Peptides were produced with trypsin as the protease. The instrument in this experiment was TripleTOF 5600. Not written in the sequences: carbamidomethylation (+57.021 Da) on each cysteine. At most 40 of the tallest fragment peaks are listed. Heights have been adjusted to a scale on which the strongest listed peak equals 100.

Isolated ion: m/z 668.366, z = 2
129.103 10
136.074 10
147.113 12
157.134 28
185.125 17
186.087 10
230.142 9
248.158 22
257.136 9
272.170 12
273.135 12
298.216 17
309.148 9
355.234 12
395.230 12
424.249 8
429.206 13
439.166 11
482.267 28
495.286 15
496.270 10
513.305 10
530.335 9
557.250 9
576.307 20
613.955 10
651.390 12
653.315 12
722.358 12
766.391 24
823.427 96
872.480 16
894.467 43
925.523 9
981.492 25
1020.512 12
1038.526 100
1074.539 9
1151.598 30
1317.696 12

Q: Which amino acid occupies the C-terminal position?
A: Lysine (K).

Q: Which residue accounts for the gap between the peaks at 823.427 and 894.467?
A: Delta = 71.040; match: alanine (A) (residue mass 71.037).

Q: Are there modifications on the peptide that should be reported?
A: No reportable modification.

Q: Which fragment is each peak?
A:
mz,ion
1038.526,y11
823.427,y8
894.467,y9
1151.598,y12
482.267,y4
157.134,a2
981.492,y10
248.158,y2
576.307,y12(2+)
298.216,b3
495.286,b6-H2O
355.234,b4
1020.512,y11-H2O
147.113,y1
395.230,y3
651.390,b8-H2O
129.103,y1-H2O
186.087,internal GQ
513.305,b6
424.249,b5-H2O

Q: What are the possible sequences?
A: ALIGSAGVGQSFTK
Probability: 99%

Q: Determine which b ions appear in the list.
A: b3, b4 and b6.

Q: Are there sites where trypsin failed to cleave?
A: It has none.

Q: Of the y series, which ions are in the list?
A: y1, y2, y3, y4, y8, y9, y10, y11 and y12.

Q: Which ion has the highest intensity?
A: The signal at m/z 1038.526 is annotated y11: the last 11 residues (GSAGVGQSFTK), charge 1+.